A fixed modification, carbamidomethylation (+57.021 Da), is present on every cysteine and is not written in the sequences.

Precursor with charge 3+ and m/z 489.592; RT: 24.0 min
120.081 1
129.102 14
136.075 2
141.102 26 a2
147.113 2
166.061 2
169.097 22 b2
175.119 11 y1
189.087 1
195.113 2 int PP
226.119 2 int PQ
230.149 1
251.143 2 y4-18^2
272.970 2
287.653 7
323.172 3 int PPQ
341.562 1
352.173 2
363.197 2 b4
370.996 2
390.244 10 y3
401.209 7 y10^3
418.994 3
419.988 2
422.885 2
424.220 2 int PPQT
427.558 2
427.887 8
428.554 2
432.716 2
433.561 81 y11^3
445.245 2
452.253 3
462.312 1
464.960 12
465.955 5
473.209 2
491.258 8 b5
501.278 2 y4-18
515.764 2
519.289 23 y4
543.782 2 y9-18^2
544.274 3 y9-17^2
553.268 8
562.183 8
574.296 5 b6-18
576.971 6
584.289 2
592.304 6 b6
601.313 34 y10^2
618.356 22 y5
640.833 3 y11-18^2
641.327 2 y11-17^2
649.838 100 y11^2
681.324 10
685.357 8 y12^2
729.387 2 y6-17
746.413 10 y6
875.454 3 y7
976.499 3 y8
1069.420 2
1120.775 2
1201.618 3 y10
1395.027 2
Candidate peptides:
  PAPPQTEQVESKR (0.99)
Mods: none
Formula: C62H103N19O22
Theoretical neutral mass: 1465.7525 Da
Explained intensity: 77%
Backbone bonds with an ion: 11 of 12
Organism: Homo sapiens
Measured neutral mass: 1465.754 Da
Residues whose order the peaks leave open: S11-K12

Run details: In terms of species, the sample is from Homo sapiens. The protease used was trypsin. The data were collected using HCD fragmentation.